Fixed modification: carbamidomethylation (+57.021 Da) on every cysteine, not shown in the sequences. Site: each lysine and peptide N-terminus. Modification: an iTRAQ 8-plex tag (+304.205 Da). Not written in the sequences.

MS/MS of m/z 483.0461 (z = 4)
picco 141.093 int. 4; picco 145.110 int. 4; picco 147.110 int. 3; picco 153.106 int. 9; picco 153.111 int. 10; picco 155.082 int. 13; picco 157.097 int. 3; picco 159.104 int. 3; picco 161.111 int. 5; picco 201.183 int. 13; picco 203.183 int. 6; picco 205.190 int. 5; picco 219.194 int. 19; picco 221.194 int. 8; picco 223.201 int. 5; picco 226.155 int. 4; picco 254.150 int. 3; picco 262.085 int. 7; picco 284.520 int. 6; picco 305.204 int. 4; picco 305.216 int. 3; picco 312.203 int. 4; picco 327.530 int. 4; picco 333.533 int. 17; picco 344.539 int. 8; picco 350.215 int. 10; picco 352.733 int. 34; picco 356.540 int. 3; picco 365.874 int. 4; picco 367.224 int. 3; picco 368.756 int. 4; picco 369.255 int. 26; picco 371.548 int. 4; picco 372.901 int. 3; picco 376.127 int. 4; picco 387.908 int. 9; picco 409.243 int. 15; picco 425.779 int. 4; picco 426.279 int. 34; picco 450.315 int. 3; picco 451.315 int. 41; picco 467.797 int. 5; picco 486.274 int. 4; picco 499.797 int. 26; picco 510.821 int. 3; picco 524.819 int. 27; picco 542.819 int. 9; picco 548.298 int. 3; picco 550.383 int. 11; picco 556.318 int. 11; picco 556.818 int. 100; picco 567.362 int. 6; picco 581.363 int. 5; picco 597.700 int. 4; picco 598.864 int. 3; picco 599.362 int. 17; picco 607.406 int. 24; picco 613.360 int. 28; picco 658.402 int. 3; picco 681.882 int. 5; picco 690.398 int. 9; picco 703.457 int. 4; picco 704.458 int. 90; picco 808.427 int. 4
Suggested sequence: KNM[+15.9949]NLPGVK
Match probability: 99%
Chemical formula: C64[13C]21H149N22[15N]3O22S | Error: -4.8 ppm
Interpreted peaks:
* 556.818 = b4++
* 704.458 = y4
* 451.315 = y1
* 352.733 = y4++
* 426.279 = b2++
* 613.360 = b5++
* 369.255 = b1++
* 499.797 = b3++
* 607.406 = y3
* 155.082 = internal-PG
* 550.383 = y2
* 690.398 = b7++
* 262.085 = internal-NM[+15.9949]
* 681.882 = b7-NH3++
* 376.127 = internal-NM[+15.9949]N
* 254.150 = internal-PGV
* 305.216 = whole tag
* 157.097 = internal-GV

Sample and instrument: Organism: Phaeodactylum tricornutum. Conditions of this sample: material: cells; fraction: fraction 1. Instrument | LTQ Orbitrap Velos.